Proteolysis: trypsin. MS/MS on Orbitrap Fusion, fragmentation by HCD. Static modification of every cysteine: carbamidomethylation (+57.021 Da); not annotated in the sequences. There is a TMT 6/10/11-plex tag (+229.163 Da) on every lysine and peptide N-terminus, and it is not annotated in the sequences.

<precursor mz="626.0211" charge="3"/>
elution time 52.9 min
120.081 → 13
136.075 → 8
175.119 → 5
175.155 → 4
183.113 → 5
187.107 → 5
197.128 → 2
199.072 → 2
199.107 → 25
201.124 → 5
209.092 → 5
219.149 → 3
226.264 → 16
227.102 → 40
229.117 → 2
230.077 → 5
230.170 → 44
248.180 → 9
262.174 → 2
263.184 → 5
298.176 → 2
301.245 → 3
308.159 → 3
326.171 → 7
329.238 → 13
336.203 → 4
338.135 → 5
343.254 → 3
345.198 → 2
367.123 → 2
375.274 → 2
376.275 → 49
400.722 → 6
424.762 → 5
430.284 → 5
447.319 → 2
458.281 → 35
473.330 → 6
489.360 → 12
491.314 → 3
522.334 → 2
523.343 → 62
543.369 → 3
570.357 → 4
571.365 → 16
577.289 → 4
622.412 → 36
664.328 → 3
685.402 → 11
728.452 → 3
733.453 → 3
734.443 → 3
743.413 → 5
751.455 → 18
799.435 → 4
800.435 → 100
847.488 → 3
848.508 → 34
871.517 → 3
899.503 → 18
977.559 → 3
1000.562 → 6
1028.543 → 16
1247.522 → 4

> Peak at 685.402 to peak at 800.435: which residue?
The separation is 115.033, consistent with aspartate (D) at residue mass 115.027.

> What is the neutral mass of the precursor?
1875.041 Da, from (m/z − 1.00728) × 3.

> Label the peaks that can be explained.
120.08 immonium F, 199.11 int EP-CO, 201.12 int VE-CO, 209.09 int EP-H2O, 227.10 int EP, 229.12 int VE, 230.08 int ND, 230.17 tag ion, 262.17 y2++, 301.25 a1+, 308.16 int VEP-H2O, 326.17 int VEP, 329.24 b1+, 376.28 y1+, 424.76 y5++, 430.28 a2+, 458.28 b2+, 523.34 y2+, 543.37 a3+, 571.37 b3+, 622.41 y3+, 685.40 b4+, 751.46 y4+, 800.44 b5+, 848.51 y5+, 899.50 b6+, 1028.54 b7+

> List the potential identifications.
VEINDVEPEVFK [confident]

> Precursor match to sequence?
m/z (calc) = 626.0205; error = +1.0 ppm.